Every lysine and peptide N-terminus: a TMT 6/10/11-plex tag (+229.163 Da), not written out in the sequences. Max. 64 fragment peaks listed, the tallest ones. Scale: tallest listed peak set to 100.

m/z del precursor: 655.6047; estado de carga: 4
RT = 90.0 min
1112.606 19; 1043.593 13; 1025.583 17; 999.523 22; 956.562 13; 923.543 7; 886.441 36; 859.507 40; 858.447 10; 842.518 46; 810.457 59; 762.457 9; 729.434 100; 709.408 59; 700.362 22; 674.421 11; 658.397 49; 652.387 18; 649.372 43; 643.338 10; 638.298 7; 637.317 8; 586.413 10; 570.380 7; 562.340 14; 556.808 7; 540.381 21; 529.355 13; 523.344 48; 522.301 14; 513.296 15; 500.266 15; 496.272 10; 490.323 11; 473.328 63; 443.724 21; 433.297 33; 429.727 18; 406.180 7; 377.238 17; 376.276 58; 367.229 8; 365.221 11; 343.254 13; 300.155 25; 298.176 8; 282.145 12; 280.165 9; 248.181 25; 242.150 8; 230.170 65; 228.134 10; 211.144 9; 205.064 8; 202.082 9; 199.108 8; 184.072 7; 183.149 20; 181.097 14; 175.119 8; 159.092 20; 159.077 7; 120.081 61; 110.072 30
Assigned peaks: y1 +K = 376.28 | y2 +G = 433.30 | y3 +E = 562.34 | y4 +S = 649.37 | y5 +L = 762.46 | y6 +P = 859.51 | b1 +H = 367.23 | b2 +E = 496.27 | b3 +F = 643.34 | b4 +G = 700.36 | b5 +W = 886.44 | b5++ = 443.72 | b6 +I = 999.52 | b6++ = 500.27 | b7 +L = 1112.61 | b7++ = 556.81 | a5 = 858.45 | internal PTV-H2O = 280.17 | internal PTV = 298.18 | immonium H = 110.07 | immonium F = 120.08 | immonium W = 159.09 | tag ion = 230.17
Peptide call: HEFGWILPTVM(+15.99)GFPLSEGK (0.99)
Molecular formula: C118[13C]8H189N25[15N]2O31S; Cleavages seen: 13 of 18; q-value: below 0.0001; Protein: Carboxylic ester hydrolase (LOC100050685, A0A9L0SFT5); Position in protein: 340-358; Precursor neutral mass: 2618.390 Da
Probably co-isolated: LSVEALNSLTGEFK (3+, m/z 656.04): y2 = 523.34 | b3 = 529.36 | y3 = 652.39 | b4 = 658.40 | y4 = 709.41 | b5 = 729.43 | y5 = 810.46 | b6 = 842.52 | y6 = 923.54 | b7 = 956.56 | b8 = 1043.59

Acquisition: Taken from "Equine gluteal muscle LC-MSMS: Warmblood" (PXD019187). The origin of the sample is Equus caballus. Recorded for this sample: strain: Warmblood; material: gluteus medius muscle; mixed groups: myofibrillar myopathy and control horses in one TMT10 set; extract: RIPA buffer protein extract, tryptic peptides. The peptides come from proteins digested with trypsin. MS instrument: Q Exactive HF.